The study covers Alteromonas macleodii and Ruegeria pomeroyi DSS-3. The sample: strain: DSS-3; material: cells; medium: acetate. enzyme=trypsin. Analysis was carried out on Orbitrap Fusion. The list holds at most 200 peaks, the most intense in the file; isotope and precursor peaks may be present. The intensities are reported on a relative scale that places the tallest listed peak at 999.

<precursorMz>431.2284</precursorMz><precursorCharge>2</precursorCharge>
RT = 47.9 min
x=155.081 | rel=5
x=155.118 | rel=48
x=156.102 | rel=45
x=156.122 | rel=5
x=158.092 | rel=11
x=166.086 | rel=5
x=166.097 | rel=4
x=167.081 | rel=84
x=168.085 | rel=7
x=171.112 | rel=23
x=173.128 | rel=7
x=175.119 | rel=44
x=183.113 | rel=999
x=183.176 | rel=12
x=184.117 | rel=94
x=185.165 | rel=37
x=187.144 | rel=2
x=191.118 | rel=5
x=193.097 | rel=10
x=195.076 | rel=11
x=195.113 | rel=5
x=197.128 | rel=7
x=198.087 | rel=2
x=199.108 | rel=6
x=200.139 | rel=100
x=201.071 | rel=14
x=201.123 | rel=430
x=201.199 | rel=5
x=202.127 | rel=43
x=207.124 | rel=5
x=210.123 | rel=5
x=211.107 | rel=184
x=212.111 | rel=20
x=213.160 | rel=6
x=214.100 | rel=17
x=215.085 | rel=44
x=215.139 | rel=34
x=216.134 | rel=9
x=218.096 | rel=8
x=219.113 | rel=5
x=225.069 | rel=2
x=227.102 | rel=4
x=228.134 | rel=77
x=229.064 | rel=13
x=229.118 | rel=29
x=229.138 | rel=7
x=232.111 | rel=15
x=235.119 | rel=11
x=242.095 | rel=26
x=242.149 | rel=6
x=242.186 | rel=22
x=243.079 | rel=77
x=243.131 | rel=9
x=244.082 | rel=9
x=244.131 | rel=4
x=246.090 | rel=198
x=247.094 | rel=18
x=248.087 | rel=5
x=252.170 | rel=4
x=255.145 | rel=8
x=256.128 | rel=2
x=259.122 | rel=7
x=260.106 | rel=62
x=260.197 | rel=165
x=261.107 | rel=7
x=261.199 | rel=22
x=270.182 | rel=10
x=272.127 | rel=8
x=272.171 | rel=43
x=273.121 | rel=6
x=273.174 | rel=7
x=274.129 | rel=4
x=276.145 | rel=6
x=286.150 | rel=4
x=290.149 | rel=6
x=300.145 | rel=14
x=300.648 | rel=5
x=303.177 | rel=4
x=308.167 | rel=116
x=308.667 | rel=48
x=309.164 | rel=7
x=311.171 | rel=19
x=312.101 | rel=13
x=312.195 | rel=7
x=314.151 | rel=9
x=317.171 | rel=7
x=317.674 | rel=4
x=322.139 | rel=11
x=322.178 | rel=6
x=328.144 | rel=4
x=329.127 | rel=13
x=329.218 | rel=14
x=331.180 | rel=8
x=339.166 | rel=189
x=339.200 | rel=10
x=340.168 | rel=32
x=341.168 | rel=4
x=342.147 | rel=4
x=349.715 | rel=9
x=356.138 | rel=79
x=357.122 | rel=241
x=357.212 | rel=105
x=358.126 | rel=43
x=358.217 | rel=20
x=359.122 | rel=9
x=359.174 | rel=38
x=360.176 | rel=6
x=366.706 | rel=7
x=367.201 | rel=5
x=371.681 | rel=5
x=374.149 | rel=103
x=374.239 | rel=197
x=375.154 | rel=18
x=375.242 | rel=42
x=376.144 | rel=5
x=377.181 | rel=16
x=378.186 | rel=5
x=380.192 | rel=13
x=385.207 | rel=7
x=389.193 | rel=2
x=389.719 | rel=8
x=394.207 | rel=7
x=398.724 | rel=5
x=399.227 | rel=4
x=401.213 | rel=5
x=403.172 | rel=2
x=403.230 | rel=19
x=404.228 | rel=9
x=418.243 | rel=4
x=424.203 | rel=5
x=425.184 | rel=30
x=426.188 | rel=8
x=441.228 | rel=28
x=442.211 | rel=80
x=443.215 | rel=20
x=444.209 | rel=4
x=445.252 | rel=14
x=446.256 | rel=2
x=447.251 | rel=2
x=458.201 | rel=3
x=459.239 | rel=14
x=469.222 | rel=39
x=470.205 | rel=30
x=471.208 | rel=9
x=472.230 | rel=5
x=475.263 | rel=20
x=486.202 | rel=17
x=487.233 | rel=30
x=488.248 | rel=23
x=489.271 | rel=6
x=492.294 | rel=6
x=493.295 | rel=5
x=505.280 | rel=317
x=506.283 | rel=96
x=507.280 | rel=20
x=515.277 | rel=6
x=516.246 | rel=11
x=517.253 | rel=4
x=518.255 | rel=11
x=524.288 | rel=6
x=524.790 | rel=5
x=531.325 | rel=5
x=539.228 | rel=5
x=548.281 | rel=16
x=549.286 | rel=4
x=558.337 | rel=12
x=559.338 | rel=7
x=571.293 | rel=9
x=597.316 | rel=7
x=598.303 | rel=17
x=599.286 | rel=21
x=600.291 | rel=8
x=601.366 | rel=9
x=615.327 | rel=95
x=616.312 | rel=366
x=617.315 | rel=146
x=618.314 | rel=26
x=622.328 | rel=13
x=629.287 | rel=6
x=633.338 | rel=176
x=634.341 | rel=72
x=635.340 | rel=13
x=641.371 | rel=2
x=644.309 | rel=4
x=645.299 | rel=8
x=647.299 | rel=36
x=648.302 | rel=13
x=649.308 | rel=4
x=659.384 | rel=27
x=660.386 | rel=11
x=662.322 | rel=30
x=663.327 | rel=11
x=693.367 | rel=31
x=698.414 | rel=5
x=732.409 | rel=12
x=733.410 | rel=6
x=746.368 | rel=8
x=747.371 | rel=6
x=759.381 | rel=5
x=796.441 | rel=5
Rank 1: EVQMNIK (confidence 0.99)
Calculated mass: 860.4426 Da | Error: -0.4 ppm | Bond coverage: 5 of 6 | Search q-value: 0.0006 | From protein: Small ribosomal subunit protein uS13 (rpsM, Q5LW34) | Observed mass: 860.442 Da
Explained peaks: 201.123 a2 | 616.312 y5-NH3 | 505.280 y4 | 374.239 y3 | 339.166 b3-H2O | 211.107 b2-H2O | 633.338 y5 | 260.197 y2 | 617.315 y5-NH3+i | 357.212 y3-NH3 | 374.149 int. QMN | 506.283 y4+i | 634.341 y5+i | 202.127 a2+i | 375.242 y3+i | 359.174 int. VQM | 340.168 b3-H2O+i | 487.233 int. QMNI | 470.205 b4-H2O | 229.118 b2 | 618.314 y5-NH3+2i | 488.248 y4-NH3 | 242.186 y2-H2O | 261.199 y2+i | 358.217 y3-NH3+i | 212.111 b2-H2O+i | 375.154 int. QMN+i | 635.340 y5+2i | 732.409 y6 | 471.208 b4-H2O+i | 317.171 y5^2 | 366.706 y6^2 | 360.176 int. VQM+i | 733.410 y6+i | 317.674 y5^2+i | 341.168 b3-H2O+2i